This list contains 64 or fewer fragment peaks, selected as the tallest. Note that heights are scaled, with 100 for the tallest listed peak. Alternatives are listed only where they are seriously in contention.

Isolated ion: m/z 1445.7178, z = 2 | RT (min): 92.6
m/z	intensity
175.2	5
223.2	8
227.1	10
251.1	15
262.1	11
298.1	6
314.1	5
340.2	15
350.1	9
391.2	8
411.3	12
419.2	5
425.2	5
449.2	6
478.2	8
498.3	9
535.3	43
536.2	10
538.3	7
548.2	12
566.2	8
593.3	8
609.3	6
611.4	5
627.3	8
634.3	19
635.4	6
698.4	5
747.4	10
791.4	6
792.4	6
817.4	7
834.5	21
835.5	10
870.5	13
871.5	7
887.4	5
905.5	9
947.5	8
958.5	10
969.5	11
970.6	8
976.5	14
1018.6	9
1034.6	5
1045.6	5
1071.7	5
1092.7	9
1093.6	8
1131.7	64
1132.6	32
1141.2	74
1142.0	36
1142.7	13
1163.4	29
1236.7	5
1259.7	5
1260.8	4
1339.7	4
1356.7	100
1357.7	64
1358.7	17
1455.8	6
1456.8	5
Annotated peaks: 175.2 (y1+); 223.2 (a2+); 251.1 (b2+); 262.1 (y2+); 350.1 (b3+); 391.2 (y3+); 419.2 (b4-H2O+); 478.2 (y4+); 535.3 (y5+); 536.2 (y5+ M+1); 538.3 (a5+); 548.2 (b5-H2O+); 566.2 (b5+); 634.3 (y6+); 747.4 (y7+); 792.4 (b7+); 817.4 (y8-NH3+); 834.5 (y8+); 835.5 (y8+ M+1); 887.4 (b8-H2O+); 905.5 (b8+); 947.5 (y9+); 958.5 (b9-H2O+); 976.5 (b9+); 1034.6 (y10+); 1045.6 (b10-H2O+); 1131.7 (y11+); 1132.6 (y11+ M+1); 1163.4 (y23++); 1259.7 (y12+); 1260.8 (y12+ M+1); 1339.7 (y13-NH3+); 1356.7 (y13+); 1357.7 (y13+ M+1); 1455.8 (y14+); 1456.8 (y14+ M+1)
First choice: SYVSEPELASLSGDVPQPSLSLVGSESR
Conf.: firm
Modifications: none | Molecular formula: C124H200N32O47 | Calculated monoisotopic mass: 2889.4244 Da | Error: -1.1 ppm | Intensity explained: 64% | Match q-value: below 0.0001 | Organism: Mus musculus

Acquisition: Biological source: Mus musculus. The study examines the order of chromatin and transcription changes during X chromosome loss of activity, induced by doxycycline-driven Xist expression in female mouse embryonic stem cells. To find HDAC3 interaction partners, anti-FLAG immunoprecipitations from endogenously 3xFLAG-tagged HDAC3 cells were compared with untagged parental cells by label-free mass spectrometry, in five replicates each. The sample: strain: TX1072 female embryonic stem cell line or derived clone; material: embryonic stem cell nuclear extract; extract: anti-FLAG immunoprecipitation, on-bead digest. Protease: trypsin. Mass spectrometer: Orbitrap Fusion. Fragmentation method: HCD. Fragment m/z values are accurate only to about 0.5.